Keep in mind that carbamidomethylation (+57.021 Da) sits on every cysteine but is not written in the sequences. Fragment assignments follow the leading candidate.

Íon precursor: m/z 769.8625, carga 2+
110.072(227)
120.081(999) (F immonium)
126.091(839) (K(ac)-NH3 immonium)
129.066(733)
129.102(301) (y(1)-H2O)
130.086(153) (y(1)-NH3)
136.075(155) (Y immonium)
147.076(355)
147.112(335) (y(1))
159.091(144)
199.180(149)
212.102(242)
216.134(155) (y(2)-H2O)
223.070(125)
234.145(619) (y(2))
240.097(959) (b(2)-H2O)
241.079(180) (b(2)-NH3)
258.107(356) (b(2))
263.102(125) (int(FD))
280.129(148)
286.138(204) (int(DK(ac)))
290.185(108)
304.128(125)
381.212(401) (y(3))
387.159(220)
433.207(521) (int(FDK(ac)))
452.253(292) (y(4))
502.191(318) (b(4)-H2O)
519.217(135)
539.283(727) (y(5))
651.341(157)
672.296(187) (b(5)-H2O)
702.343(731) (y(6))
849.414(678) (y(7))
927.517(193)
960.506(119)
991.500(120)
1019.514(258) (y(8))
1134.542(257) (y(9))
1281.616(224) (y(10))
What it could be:
  EQFDK(ac)FYSAFSK - 90%
Calculated monoisotopic mass: 1537.7089 Da
Order taken from the database: E1-Q2

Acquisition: Proteins were proteolysed with trypsin. Fragmentation was carried out by HCD, with Q Exactive as the instrument.